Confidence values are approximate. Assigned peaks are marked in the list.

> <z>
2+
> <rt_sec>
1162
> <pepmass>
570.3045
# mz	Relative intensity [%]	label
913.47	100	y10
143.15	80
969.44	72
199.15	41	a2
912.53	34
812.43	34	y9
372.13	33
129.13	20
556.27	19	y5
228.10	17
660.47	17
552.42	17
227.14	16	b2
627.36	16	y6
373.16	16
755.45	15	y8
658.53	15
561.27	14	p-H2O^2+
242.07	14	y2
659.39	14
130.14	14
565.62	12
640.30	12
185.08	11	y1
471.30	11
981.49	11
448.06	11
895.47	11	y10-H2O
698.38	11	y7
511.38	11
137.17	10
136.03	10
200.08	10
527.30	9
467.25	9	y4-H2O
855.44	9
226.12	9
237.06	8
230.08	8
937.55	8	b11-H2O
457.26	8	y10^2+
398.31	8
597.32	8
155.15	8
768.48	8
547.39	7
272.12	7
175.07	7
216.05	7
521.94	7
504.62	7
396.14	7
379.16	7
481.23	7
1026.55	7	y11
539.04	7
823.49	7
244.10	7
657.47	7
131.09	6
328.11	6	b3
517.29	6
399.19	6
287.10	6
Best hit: IITGGAAAQDGR(+10)
Chance of being right: 99%
Modifications: a heavy SILAC label on R12
Chemical formula: C40[13C]6H80N12[15N]4O17
Monoisotopic mass: 1138.5970 Da
Explained intensity: 35%
Bonds covered: 9 of 11
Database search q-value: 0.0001
Protein match: Disks large homolog 1 (DLG1, Q12959)
Residues: 258-269
Organism: Homo sapiens
Order not shown by the fragments: A8-D10

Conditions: This sample is of Homo sapiens origin. Recorded for this sample: strain: HEK293 Flp-In T-REx; material: whole cell lysate; medium: SILAC DMEM high glucose with 10% dialyzed FBS; time: 72 h after siRNA transfection; silac mix: TRABD siRNA versus non-targeting siRNA. The proteins underwent trypsin digestion. Spectra were recorded on Orbitrap Ascend using HCD fragmentation. MS2 resolution: low (0.5 m/z tolerance).